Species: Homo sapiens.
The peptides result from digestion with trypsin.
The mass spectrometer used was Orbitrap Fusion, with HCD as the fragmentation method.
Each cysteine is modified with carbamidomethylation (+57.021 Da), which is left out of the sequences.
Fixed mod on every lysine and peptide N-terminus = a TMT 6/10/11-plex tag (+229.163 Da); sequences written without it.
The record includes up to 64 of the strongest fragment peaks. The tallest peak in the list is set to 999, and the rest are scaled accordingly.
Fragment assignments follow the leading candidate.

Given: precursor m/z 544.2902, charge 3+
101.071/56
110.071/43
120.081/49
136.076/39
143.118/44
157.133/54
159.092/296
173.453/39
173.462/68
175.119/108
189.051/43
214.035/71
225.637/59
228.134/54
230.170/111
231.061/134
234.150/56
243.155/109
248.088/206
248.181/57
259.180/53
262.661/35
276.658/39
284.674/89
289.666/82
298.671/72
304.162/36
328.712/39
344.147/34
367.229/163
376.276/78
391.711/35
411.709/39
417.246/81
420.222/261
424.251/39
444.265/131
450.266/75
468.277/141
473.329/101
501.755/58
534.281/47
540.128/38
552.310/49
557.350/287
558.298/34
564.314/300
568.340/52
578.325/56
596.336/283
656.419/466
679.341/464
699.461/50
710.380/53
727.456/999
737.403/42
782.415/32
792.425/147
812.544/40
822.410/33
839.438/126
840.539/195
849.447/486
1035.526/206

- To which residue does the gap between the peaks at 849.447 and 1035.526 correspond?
  The spacing comes out at 186.079. That corresponds to tryptophan (W), residue mass 186.079.

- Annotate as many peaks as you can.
  imm Q = 101.071; imm H = 110.071; imm F = 120.081; imm W = 159.092; y1 = 175.119; b2-H2O++ = 225.637; tag ion = 230.170; b3-H2O++ = 289.666; b3++ = 298.671; y2 = 304.162; b1 = 367.229; b4++ = 391.711; b5-NH3++ = 411.709; y3 = 417.246; b5++ = 420.222; b2-H2O = 450.266; b2 = 468.277; b7++ = 534.281; y4 = 564.314; a3 = 568.340; b3-H2O = 578.325; b3 = 596.336; y5 = 679.341; b4 = 782.415; y6 = 792.425; b5-NH3 = 822.410; b5 = 839.438; y7 = 849.447; y8 = 1035.526

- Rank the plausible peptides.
  HTQWGIDFLER [99%]